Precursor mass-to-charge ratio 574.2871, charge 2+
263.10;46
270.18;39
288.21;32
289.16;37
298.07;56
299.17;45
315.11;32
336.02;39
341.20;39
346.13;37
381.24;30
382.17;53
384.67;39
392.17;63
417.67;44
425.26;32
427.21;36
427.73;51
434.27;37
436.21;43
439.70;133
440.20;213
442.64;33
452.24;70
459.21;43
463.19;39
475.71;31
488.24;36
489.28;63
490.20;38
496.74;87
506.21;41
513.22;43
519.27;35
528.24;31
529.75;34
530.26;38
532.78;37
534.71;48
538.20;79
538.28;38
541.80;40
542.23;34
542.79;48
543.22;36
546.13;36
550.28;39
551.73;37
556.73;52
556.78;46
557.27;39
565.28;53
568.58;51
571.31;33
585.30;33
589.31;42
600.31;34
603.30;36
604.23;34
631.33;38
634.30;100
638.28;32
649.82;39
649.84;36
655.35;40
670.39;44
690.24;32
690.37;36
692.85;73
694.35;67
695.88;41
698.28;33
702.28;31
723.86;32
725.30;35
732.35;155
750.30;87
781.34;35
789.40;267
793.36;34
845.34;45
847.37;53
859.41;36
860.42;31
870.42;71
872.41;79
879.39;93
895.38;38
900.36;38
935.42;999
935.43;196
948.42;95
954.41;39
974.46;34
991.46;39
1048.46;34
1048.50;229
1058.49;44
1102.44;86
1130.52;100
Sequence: VLGPM[Oxidation]DGEVSK [very strong]
Calculated mass: 1146.5591 Da
Precursor error: +0.5 ppm
Bond coverage: 6 of 10
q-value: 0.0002
Species: Brucella abortus
Precursor neutral mass: 1146.560 Da
Peak labels:
| m/z | ion |
|---|---|
| 519.27 | y5 |
| 634.30 | y6 |
| 781.34 | y7 |
| 439.70 | y8++ |
| 935.42 | y9 |
| 1048.50 | y10 |
| 270.18 | b3 |
| 382.17 | y7-H2O++ |
| 459.21 | y9-H2O++ |
| 565.28 | p-H2O++ |

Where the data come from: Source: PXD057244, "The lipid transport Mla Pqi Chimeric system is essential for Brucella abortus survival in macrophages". This one is from Brucella abortus. Conditions of this sample: material: cell lysate; extract: Strep-tag affinity pull-down of MpcA (MagStrep XT beads). Protein cleavage by trypsin. The measurements were made on timsTOF Pro.